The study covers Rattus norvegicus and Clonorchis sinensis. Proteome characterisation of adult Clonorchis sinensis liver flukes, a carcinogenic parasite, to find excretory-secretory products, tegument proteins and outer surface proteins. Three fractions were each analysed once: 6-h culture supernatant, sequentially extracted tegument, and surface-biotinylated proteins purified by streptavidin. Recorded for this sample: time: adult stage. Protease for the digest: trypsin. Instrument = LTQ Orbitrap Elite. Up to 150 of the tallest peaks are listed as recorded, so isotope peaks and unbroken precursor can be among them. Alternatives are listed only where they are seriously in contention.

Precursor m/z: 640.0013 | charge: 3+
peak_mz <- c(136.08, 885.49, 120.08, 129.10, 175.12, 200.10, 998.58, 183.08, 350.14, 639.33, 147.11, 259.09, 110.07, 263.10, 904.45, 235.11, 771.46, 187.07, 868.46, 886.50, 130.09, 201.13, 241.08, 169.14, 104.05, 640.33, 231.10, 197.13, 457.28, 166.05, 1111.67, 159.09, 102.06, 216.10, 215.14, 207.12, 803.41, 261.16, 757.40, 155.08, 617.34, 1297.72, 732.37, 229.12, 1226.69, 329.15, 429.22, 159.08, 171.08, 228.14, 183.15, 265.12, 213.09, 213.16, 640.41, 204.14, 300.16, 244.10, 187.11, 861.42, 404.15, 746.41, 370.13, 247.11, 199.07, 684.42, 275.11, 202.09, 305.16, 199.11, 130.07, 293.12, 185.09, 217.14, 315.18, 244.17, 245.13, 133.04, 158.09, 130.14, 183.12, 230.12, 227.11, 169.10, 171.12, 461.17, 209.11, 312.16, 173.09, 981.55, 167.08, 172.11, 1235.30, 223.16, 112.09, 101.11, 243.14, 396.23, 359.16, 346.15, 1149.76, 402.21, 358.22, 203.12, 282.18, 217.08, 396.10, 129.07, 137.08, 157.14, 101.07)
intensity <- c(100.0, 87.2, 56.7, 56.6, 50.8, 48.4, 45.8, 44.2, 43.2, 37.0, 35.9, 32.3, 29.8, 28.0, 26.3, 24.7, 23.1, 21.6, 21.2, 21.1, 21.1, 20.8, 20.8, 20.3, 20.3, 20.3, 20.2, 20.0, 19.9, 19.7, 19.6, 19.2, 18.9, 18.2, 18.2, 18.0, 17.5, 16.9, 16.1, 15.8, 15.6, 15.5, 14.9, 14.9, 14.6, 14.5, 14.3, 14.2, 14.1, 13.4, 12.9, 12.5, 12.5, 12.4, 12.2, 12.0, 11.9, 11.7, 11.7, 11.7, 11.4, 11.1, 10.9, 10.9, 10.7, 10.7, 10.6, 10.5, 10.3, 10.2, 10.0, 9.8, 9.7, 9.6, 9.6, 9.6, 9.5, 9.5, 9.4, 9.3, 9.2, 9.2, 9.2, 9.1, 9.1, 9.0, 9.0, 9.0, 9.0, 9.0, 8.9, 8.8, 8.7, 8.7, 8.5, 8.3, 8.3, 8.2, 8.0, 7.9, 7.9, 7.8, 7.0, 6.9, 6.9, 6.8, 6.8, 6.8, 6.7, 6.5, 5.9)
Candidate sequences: {"AQEEYADLINSARPVGGK": 0.99}
Formula: C82H132N24O29
Matched intensity: 41%
Cleavages seen: 13 of 17
Measured neutral mass: 1916.982 Da
Order not shown by the fragments: A1-Q2, E4-Y5, A12-R13, P14-V15
Fragment matches: 136.08 is imm(Y) | 885.49 is y9 | 129.10 is y1-H2O | 200.10 is b2 | 998.58 is y10 | 183.08 is b2-NH3 | 350.14 is internal YAD | 147.11 is y1 | 771.46 is y8 | 868.46 is y9-NH3 | 886.50 is y9 13C | 130.09 is y1-NH3 | 457.28 is y5 | 1111.67 is y11 | 102.06 is imm(E) | 261.16 is y3 | 1297.72 is y13 | 1226.69 is y12 | 329.15 is b3 | 429.22 is internal NSAR | 204.14 is y2 | 300.16 is internal ADL | 187.11 is y2-NH3 | 684.42 is y7 | 315.18 is internal SAR | 981.55 is y10-NH3 | 172.11 is a2 | 112.09 is imm(R-NH3) | 101.11 is imm(K) | 137.08 is imm(Y) 13C | 101.07 is imm(Q)